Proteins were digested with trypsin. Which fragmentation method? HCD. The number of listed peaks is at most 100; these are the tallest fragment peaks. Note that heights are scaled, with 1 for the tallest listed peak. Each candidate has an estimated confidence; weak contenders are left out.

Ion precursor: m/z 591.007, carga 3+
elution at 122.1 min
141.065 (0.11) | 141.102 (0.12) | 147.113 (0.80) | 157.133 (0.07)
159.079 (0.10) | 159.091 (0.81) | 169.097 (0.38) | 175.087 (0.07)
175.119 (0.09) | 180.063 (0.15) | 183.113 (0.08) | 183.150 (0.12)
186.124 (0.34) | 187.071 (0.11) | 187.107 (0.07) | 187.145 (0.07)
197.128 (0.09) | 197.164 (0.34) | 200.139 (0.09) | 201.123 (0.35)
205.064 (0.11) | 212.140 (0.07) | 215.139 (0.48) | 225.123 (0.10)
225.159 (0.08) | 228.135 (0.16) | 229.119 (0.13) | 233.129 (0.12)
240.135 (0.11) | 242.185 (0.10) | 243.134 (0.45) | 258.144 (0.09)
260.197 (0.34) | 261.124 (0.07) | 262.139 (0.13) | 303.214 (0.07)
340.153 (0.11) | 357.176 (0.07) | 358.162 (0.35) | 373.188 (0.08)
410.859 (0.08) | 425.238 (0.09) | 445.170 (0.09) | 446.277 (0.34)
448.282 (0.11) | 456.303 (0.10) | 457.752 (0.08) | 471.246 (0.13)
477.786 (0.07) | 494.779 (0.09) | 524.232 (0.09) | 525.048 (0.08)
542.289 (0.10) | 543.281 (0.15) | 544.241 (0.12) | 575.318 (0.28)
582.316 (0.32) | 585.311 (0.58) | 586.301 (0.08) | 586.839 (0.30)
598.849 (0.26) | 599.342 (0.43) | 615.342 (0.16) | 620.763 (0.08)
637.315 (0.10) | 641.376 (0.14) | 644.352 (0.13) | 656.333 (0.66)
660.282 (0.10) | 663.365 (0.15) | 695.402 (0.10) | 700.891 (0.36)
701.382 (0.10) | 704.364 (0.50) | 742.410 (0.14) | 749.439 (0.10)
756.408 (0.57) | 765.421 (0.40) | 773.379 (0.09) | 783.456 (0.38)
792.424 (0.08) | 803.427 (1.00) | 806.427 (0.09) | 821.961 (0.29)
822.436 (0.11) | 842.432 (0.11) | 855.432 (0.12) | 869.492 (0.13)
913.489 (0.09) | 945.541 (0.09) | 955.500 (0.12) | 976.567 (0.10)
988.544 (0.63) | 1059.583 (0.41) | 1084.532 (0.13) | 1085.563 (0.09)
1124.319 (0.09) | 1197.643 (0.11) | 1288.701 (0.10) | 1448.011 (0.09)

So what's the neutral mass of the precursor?
1769.999 Da, which is the difference m/z − 1.00728 multiplied by 3.

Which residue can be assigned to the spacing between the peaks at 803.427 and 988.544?
It works out to 185.117, which fits lysine (K) with carbamidomethylation (residue mass 185.116).

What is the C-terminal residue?
Lysine (K).

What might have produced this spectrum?
KIELDLAK[Carbamidomethyl]VEEWIK
Probability correct: 0.90

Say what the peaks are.
147.11 is y1; 260.20 is y2; 446.28 is y3; 575.32 is y4; 704.36 is y5; 803.43 is y6; 988.54 is y7; 494.78 is y7++; 1059.58 is y8; 586.84 is y9++; 644.35 is y10++; 700.89 is y11++; 765.42 is y12++; 821.96 is y13++; 242.19 is b2; 599.34 is b5; 783.46 is b7; 598.85 is b10++; 663.37 is b11++; 756.41 is b12++; 225.16 is b2-NH3; 582.32 is b5-NH3; 695.40 is b6-NH3; 201.12 is LD-CO internal; 215.14 is IE-CO internal; 225.12 is IE-H2O internal; 229.12 is LD internal; 243.13 is IE internal; 340.15 is ELD-H2O internal; 358.16 is ELD internal; 445.17 is EEW internal; 471.25 is IELD internal; 544.24 is VEEW internal; 159.09 is imm W

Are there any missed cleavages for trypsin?
No cut occurred after K1, so the count is 1.

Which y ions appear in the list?
y1, y2, y3, y4, y5, y6, y7, y8, y9, y10, y11, y12 and y13.

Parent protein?
Small ribosomal subunit protein bS16 (rpsP, P62227, Bdellovibrio bacteriovorus), residues 50 to 63.

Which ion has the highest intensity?
What appears at m/z 803.427 is y6, namely the last 6 residues (VEEWIK), charge 1+.